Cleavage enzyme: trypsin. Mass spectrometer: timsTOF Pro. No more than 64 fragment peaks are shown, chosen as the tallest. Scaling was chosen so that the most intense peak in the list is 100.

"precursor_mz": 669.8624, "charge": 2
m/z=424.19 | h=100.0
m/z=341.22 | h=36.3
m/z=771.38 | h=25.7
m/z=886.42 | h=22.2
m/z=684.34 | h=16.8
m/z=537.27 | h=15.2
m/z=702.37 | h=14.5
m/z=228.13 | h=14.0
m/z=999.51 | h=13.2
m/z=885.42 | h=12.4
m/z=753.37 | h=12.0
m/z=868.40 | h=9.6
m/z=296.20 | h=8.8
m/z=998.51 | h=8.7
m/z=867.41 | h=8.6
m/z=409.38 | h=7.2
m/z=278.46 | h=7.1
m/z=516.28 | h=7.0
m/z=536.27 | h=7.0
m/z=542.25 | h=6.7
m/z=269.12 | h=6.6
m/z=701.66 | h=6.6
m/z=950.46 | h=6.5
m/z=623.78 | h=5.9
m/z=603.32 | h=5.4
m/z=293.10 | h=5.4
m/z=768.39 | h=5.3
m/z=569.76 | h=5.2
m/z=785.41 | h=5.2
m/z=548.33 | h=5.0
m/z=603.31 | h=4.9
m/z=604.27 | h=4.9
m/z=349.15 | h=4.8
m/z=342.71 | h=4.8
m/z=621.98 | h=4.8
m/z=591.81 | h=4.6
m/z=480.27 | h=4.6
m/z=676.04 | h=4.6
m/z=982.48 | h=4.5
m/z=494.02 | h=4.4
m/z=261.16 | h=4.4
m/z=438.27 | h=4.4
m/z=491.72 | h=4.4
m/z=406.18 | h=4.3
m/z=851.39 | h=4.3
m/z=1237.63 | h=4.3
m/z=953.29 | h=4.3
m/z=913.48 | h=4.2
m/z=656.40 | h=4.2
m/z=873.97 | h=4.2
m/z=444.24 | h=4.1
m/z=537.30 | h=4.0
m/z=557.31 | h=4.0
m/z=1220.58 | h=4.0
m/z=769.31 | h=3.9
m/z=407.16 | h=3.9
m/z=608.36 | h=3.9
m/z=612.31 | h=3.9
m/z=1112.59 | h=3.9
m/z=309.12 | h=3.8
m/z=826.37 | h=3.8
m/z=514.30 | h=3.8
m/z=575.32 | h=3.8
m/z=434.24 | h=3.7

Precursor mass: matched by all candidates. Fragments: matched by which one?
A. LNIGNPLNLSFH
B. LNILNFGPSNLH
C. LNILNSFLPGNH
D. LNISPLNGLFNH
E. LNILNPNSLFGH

Option C. b and y ions with a match: 3 for A, 5 for B, 8 for C, 3 for D and 5 for E.

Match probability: 0.99
Assignments: 228.13 b2; 261.16 int FL; 269.12 int PGN; 341.22 b3; 349.15 int NSF; 406.18 y4-H2O; 407.16 y4-NH3; 424.19 y4; 537.27 y5; 684.34 y6; 753.37 y7-H2O; 771.38 y7; 785.41 b7-NH3; 867.41 y8-H2O; 868.40 y8-NH3; 885.42 y8; 998.51 y9